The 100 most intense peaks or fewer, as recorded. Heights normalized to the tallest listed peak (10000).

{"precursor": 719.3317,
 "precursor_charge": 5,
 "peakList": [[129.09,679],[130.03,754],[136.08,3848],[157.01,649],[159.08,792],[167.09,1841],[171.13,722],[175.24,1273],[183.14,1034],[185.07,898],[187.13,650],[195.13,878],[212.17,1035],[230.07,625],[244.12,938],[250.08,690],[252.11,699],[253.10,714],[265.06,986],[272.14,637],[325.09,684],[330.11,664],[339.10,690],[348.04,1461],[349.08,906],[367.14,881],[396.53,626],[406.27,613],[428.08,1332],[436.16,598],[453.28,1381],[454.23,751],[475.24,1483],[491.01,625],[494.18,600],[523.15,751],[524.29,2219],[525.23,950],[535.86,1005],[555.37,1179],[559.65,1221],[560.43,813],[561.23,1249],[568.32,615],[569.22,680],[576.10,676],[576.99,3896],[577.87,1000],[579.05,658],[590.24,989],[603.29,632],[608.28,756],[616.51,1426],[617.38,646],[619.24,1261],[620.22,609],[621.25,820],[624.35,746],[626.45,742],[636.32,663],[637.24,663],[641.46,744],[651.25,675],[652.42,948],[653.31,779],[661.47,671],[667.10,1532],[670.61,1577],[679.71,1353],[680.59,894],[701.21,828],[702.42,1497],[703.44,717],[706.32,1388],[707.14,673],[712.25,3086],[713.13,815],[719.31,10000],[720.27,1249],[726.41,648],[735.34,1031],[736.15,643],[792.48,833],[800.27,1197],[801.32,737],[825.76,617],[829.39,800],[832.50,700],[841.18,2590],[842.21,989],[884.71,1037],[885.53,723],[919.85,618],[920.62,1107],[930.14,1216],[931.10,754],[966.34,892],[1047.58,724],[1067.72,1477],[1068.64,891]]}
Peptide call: TPS[Phospho]PPEEPS[Phospho]PLPS[Phospho]PTASPNHTLAPASPAPVRPR
Reliability: 0.25
Alternative assignments: T[Phospho]PS[Phospho]PPEEPSPLPS[Phospho]PTASPNHTLAPASPAPVRPR [0.20]; T[Phospho]PSPPEEPS[Phospho]PLPS[Phospho]PTASPNHTLAPASPAPVRPR [0.10]; T[Phospho]PS[Phospho]PPEEPS[Phospho]PLPSPTASPNHTLAPASPAPVRPR [0.10]
Too few site-determining ions to place the modification firmly.
Peak annotations, taking the likeliest candidate: 175.24 -> y1+; 272.14 -> y2+; 428.08 -> y3+; 624.35 -> y5+; 792.48 -> y7+; 1047.58 -> y10+; 524.29 -> y10++; 616.51 -> y12++; 667.10 -> y13++; 841.18 -> y16++; 561.23 -> y16+++; 884.71 -> y17++; 679.71 -> y20+++; 800.27 -> b7-H2O+; 171.13 -> a2+; 590.24 -> y17+++ or b10++; 801.32 -> b7-H2O+ 13C

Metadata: Material from Mus musculus was analysed. Measurements were performed with Orbitrap Fusion Lumos as the instrument. The fragment scans are low resolution (about ±0.5 m/z).